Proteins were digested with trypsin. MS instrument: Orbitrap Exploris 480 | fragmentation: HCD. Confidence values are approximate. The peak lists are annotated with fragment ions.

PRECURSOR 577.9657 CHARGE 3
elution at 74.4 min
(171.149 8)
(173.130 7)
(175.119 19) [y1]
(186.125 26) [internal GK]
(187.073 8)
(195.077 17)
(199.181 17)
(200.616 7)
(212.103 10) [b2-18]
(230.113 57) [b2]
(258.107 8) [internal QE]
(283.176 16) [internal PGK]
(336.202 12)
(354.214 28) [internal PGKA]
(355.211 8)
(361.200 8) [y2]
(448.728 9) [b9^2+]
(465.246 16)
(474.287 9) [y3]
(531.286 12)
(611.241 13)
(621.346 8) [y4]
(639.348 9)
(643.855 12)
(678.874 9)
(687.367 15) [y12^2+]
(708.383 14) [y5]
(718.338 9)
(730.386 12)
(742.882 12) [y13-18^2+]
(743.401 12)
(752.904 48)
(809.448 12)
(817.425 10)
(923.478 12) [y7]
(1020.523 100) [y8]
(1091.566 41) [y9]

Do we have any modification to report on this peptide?
No, there is none to report.

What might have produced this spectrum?
TQEPGKAPSQSFLWR
Certainty: confident

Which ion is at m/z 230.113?
m/z 230.113 represents b2, namely the first 2 residues (TQ), charge 1+.

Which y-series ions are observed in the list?
y1, y2, y3, y4, y5, y7, y8, y9 and y12.

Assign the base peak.
mz=1020.523; ion=y8; description=the last 8 residues (PSQSFLWR), charge 1+

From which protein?
C-type lectin domain family 10 member A (Clec10a, P49300), residues 15 to 29.